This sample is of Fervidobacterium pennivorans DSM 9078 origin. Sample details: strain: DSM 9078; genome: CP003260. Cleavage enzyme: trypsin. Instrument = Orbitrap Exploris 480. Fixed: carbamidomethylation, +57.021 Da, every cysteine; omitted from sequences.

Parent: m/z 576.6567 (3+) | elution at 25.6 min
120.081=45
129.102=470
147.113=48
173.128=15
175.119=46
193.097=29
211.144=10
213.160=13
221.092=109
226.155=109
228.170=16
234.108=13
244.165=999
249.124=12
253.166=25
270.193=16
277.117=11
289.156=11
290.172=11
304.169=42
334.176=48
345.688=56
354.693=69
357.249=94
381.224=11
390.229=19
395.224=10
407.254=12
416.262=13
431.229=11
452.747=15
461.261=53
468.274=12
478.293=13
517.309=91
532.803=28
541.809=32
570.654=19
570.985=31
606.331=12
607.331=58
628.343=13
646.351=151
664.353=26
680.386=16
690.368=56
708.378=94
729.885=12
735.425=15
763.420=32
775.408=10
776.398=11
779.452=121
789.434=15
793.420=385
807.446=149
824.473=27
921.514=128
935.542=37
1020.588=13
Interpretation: LRHAETVKFETQLR
Confidence: 99%
PTMs: none
Elemental formula: C76H126N24O22
Calculated mass: 1726.9479 Da
Explained intensity: 48%
Matched peaks: 120.081 is immonium F | 175.119 is y(1) | 228.170 is internal VK | 249.124 is internal FE-CO | 253.166 is b(2)-NH3 | 270.193 is b(2) | 277.117 is internal FE | 304.169 is b(5)^2 | 345.688 is b(6)-H2O^2 | 354.693 is b(6)^2 | 390.229 is b(3)-NH3 | 395.224 is b(7)-H2O^2 | 407.254 is b(3) | 416.262 is y(3) | 452.747 is y(7)-NH3^2 | 461.261 is y(7)^2 | 468.274 is b(8)^2 | 478.293 is b(4) | 517.309 is y(4) | 532.803 is b(9)-H2O^2 | 541.809 is b(9)^2 | 570.654 is prec-H2O^3 | 570.985 is prec-NH3^3 | 606.331 is b(10)^2 | 607.331 is b(5) | 628.343 is y(5)-H2O | 646.351 is y(5) | 680.386 is a(6) | 690.368 is b(6)-H2O | 708.378 is b(6) | 729.885 is y(12)^2 | 775.408 is y(6)-H2O | 776.398 is y(6)-NH3 | 779.452 is a(7) | 789.434 is b(7)-H2O | 793.420 is y(6) | 807.446 is b(7) | 921.514 is y(7) | 935.542 is b(8) | 1020.588 is y(8)